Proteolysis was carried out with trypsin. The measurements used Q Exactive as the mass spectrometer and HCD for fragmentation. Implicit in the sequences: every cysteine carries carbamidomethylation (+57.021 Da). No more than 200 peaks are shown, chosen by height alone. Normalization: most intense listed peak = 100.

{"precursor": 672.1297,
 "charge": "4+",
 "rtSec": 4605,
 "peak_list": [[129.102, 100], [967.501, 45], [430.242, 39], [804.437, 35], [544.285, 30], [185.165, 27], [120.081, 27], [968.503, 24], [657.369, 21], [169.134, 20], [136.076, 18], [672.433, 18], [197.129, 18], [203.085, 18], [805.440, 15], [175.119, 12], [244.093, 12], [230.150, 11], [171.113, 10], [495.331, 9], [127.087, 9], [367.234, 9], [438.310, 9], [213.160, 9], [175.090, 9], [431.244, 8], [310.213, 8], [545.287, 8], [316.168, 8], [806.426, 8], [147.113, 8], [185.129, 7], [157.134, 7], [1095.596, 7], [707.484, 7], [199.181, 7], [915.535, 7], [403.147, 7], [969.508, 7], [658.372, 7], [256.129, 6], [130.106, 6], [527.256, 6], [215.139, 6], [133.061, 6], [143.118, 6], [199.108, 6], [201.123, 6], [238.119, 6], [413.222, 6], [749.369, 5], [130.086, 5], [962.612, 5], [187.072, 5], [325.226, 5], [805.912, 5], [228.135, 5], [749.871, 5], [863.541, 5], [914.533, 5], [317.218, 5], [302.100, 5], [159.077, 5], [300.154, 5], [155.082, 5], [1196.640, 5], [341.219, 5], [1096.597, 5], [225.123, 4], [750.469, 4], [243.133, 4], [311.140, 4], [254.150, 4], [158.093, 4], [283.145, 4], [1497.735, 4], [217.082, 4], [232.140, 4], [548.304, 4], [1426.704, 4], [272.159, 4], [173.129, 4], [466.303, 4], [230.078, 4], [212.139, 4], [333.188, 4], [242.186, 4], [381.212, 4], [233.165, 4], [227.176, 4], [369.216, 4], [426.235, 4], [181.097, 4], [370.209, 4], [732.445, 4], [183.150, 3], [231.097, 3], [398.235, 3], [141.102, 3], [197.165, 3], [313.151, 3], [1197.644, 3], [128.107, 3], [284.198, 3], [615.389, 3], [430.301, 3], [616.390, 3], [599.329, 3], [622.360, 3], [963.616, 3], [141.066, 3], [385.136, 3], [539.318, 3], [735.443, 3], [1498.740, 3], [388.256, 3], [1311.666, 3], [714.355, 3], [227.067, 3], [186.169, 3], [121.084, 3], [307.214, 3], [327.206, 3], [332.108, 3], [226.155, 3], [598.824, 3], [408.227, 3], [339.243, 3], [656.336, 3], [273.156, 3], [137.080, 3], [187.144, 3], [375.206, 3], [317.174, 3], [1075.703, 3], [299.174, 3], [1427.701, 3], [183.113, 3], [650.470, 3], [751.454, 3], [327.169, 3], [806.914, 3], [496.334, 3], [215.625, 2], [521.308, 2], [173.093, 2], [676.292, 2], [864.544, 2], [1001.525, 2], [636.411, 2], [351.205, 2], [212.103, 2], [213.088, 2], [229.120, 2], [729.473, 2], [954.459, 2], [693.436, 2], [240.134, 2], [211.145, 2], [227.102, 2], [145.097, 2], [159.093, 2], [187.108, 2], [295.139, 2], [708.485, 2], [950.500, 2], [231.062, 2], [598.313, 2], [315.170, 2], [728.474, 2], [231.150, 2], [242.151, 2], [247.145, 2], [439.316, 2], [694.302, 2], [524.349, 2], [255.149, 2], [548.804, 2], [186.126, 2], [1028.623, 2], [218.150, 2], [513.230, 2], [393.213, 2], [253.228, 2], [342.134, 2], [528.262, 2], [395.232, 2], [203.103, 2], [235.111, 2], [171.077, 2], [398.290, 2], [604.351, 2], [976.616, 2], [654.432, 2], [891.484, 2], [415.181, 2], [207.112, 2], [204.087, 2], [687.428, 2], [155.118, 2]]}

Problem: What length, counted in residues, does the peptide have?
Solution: It contains 25 residues.

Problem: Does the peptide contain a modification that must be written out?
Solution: Nope.

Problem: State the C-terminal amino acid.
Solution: Arginine, i.e. R.

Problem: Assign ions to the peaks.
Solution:
120.081  immonium F
121.084  immonium F isotope
127.087  int GP-CO
136.076  immonium Y
137.080  immonium Y isotope
141.066  int TG-H2O
143.118  int LG-CO
155.082  int GP
157.134  int LA-CO
158.093  y1-NH3
159.077  int TG
169.134  int PV-CO
171.113  int LG
175.119  y1
181.097  int PT-H2O
185.129  int LA
185.165  a2
186.169  a2 isotope
187.072  int AD
197.129  int PV
199.108  int PT
199.181  int LL-CO
207.112  y4-NH3++
211.145  b4-NH3++
212.103  int NP
212.139  int TK-H2O
213.160  b2
215.625  y4++
217.082  int DT
226.155  int KP
227.176  int LL
228.135  int IN
230.150  int TK
231.062  int DD
232.140  y2
238.119  int GPT-H2O
242.186  int IK
254.150  int TGL-H2O
256.129  int GPT
272.159  int TGL
283.145  int YF-CO
284.198  int GLL
295.139  int NPT-H2O
300.154  int LAD
302.100  int ADD
310.213  int PVL
311.140  int YF
313.151  int NPT
317.218  b6-NH3++
325.226  int KPV
332.108  int DDT
333.188  y3
367.234  int PVLG
369.216  int LGPT
375.206  int FIN
393.213  int TKY
403.147  int ADDT
415.181  int LADD
426.235  int INPT
430.242  y4
431.244  y4 isotope
438.310  b4
439.316  b4 isotope
527.256  y5-NH3
528.262  y5-NH3 isotope
544.285  y5
545.287  y5 isotope
548.304  y9++
548.804  y9++ isotope
598.824  y10++
599.329  y10++ isotope
656.336  y11++
657.369  y6
658.372  y6 isotope
707.484  b7
708.485  b7 isotope
749.369  y13++
749.871  y13++ isotope
804.437  y7
805.440  y7 isotope
805.912  y14++
962.612  b10
963.616  b10 isotope
967.501  y8
968.503  y8 isotope
969.508  y8 2nd isotope
1095.596  y9
1096.597  y9 isotope
1196.640  y10
1197.644  y10 isotope
1311.666  y11
1426.704  y12
1427.701  y12 isotope
1497.735  y13
1498.740  y13 isotope

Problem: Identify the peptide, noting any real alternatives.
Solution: {"VIKPVLGPTGLLADDTKYFINPTGR": "99%"}

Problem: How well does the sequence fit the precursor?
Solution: m/z (calc) = 672.1298; error = -0.2 ppm.

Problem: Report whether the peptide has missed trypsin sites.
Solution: 1, namely after K17.

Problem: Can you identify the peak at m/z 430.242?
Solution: The identity of the m/z 430.242 peak is y4: the last 4 residues (PTGR), charge 1+.

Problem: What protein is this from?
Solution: S-adenosylmethionine synthase (metK, Q73JR4), residues 213 to 237.